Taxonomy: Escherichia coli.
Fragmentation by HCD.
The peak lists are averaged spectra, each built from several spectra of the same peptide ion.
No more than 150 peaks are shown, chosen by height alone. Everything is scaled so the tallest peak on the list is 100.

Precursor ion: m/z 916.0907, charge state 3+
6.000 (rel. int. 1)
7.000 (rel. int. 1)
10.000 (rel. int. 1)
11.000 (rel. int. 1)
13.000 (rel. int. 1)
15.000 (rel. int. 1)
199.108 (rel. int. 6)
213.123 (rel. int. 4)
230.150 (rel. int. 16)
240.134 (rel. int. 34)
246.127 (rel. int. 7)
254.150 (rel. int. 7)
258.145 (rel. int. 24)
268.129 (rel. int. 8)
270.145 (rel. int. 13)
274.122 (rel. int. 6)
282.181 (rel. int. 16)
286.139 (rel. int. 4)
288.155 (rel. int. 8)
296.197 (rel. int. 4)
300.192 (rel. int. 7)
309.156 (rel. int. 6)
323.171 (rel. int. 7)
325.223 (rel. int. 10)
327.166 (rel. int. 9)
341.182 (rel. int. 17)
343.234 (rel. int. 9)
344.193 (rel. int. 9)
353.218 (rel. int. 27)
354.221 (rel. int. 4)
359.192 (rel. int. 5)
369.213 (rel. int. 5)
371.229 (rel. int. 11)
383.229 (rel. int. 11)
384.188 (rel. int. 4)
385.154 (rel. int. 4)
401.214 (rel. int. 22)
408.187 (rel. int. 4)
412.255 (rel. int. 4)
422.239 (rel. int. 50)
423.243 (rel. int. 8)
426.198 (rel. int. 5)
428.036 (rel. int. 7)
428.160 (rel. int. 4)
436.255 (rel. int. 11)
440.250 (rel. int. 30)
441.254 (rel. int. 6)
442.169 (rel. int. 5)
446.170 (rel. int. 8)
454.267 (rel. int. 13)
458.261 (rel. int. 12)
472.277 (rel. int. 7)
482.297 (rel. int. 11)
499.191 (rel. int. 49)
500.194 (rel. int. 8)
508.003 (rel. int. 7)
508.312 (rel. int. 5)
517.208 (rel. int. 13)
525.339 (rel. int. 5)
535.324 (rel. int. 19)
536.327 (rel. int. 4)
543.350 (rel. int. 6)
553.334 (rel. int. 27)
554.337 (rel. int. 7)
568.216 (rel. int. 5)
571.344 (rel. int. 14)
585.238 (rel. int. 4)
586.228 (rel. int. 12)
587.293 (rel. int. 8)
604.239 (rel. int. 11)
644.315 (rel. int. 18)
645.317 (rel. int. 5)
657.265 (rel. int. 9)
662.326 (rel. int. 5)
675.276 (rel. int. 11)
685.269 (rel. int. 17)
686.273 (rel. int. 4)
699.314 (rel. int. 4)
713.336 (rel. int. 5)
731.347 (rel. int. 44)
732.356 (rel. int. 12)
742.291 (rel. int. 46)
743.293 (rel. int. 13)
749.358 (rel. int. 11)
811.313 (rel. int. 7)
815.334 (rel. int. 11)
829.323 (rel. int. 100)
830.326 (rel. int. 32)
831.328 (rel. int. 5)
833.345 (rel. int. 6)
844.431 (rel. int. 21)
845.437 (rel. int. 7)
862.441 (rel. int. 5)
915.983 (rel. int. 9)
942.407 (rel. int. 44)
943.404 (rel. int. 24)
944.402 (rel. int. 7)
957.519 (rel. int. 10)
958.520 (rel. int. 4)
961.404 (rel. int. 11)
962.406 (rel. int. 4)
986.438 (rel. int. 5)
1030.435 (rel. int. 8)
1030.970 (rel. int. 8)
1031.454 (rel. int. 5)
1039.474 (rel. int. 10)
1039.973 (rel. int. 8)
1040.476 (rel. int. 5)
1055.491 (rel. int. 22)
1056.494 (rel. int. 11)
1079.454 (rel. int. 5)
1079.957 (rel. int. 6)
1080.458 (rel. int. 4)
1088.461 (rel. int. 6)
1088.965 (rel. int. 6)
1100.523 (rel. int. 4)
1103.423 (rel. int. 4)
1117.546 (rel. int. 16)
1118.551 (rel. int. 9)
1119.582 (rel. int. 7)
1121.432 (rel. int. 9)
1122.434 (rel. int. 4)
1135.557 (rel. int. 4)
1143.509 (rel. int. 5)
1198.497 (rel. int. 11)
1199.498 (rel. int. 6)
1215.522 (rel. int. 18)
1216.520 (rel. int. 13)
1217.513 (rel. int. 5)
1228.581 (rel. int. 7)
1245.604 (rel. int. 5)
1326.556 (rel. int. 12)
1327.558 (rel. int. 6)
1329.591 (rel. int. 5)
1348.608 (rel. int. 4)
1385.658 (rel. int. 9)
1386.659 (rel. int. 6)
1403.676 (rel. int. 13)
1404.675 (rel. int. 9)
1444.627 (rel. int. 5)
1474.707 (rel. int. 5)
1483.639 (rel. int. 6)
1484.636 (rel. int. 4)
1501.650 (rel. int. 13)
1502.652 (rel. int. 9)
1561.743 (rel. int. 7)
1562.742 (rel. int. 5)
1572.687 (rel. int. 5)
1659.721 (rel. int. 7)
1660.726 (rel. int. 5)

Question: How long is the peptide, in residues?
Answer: Residues: 26.

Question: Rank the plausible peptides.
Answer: VASISLPTSC(cam)ASAGTQC(cam)LISGWGNT(ph)K
Estimated confidence: very high, 99%

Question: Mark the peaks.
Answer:
- int(PT), 199.108
- a3, 230.150
- b3-H2O, 240.134
- int(C(cam)L-CO), 246.127
- b3, 258.145
- int(PTS-H2O), 268.129
- int(SIS-H2O), 270.145
- int(C(cam)L), 274.122
- int(PTS), 286.139
- int(SIS), 288.155
- a4, 343.234
- y3-H3PO4, 344.193
- b4-H2O, 353.218
- b4-H2O isotope, 354.221
- int(ASIS), 359.192
- b4, 371.229
- y4-H3PO4, 401.214
- b5-H2O, 440.250
- b5-H2O isotope, 441.254
- y3, 442.169
- int(PTSC(cam)), 446.170
- b5, 458.261
- y4, 499.191
- y4 isotope, 500.194
- int(PTSC(cam)A), 517.208
- a6, 543.350
- b6-H2O, 553.334
- b6-H2O isotope, 554.337
- b6, 571.344
- y5-H3PO4, 587.293
- int(PTSC(cam)AS), 604.239
- y6-H3PO4, 644.315
- y6-H3PO4 isotope, 645.317
- y5, 685.269
- y5 isotope, 686.273
- y7-H3PO4, 731.347
- y7-H3PO4 isotope, 732.356
- y6, 742.291
- y6 isotope, 743.293
- y7-H2O, 811.313
- y7, 829.323
- y7 isotope, 830.326
- y7 2nd isotope, 831.328
- y8-H3PO4, 844.431
- y8-H3PO4 isotope, 845.437
- y8, 942.407
- y8 isotope, 943.404
- y8 2nd isotope, 944.402
- y9-H3PO4, 957.519
- y9-H3PO4 isotope, 958.520
- y20-H3PO4++, 1039.474
- y20-H3PO4++ isotope, 1039.973
- y20-H3PO4++ 2nd isotope, 1040.476
- y9, 1055.491
- y9 isotope, 1056.494
- y20-H2O++, 1079.454
- y20-H2O++ isotope, 1079.957
- y20-H2O++ 2nd isotope, 1080.458
- y20++, 1088.461
- y20++ isotope, 1088.965
- y10-H3PO4, 1117.546
- y10-H3PO4 isotope, 1118.551
- y10-NH3, 1198.497
- y10-NH3 isotope, 1199.498
- y10, 1215.522
- y10 isotope, 1216.520
- y10 2nd isotope, 1217.513
- b13, 1245.604
- y11-NH3, 1326.556
- y11-NH3 isotope, 1327.558
- b15, 1403.676
- b15 isotope, 1404.675
- y12, 1444.627
- y14-H3PO4, 1474.707
- y13-H2O, 1483.639
- y13-H2O isotope, 1484.636
- y13, 1501.650
- y13 isotope, 1502.652
- y15-H3PO4, 1561.743
- y15-H3PO4 isotope, 1562.742
- y14, 1572.687
- y15, 1659.721
- y15 isotope, 1660.726

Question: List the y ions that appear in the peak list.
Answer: y3, y4, y5, y6, y7, y8, y9, y10, y12, y13, y14, y15 and y20.

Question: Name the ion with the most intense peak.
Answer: m/z 829.323 is identified as y7, representing the last 7 residues (SGWGNTK), charge 1+.